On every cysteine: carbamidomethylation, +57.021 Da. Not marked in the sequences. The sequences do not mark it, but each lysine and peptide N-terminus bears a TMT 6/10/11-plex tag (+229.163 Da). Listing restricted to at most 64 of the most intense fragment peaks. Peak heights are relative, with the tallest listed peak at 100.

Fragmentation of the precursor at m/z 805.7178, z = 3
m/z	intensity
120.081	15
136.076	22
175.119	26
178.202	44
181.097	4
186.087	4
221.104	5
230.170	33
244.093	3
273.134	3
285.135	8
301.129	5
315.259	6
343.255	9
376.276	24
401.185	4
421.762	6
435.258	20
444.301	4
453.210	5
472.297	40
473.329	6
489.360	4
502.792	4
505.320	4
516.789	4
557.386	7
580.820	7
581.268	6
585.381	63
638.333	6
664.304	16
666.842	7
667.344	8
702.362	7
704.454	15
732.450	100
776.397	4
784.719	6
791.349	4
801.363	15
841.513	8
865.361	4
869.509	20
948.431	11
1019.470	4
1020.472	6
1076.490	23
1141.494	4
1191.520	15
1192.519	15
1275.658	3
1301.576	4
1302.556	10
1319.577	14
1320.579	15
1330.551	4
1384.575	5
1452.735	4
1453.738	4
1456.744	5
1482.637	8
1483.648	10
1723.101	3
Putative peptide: IELFHYQDGAFHM(ox)QYDR (0.99)
Theoretical neutral mass: 2414.1317 Da
Mass error: -0.0 ppm
Backbone bonds with an ion: 14 of 16
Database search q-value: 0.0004
Order not shown by the fragments: H12-M13, Y15-D16
Peak labels: 175.119 is y1, 453.210 is y3, 581.268 is y4, 865.361 is y6, 343.255 is b1, 472.297 is b2, 585.381 is b3, 732.450 is b4, 869.509 is b5, 435.258 is b5²⁺, 516.789 is b6²⁺, 580.820 is b7²⁺, 1275.658 is b8, 638.333 is b8²⁺, 666.842 is b9²⁺, 702.362 is b10²⁺, 664.304 is y5-CH4SO, 801.363 is y6-CH4SO, 948.431 is y7-CH4SO, 1019.470 is y8-CH4SO, 1076.490 is y9-CH4SO, 1191.520 is y10-CH4SO, 1319.577 is y11-CH4SO, 1482.637 is y12-CH4SO, 315.259 is a1, 444.301 is a2, 557.386 is a3, 704.454 is a4, 841.513 is a5, 244.093 is internal-QD, 273.134 is internal-HY-CO, 285.135 is internal-FH, 301.129 is internal-HY, 120.081 is Imm-F, 136.076 is Imm-Y, 230.170 is cleaved tag, 667.344 is b9²⁺ iso1, 1192.519 is y10-CH4SO iso1, 1320.579 is y11-CH4SO iso1, 1483.648 is y12-CH4SO iso1

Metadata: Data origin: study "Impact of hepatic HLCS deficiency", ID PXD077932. The sample under study is from Mus musculus. Sample conditions: run type: fraction series; material: liver; genotype: Hlcs floxed; time: 24 h fasted; tmt mix: eGFP-injected control and iCre-injected Hlcs liver knockout; fraction: 5. Digest: trypsin. Fragmentation: HCD; instrument: Orbitrap Fusion Lumos.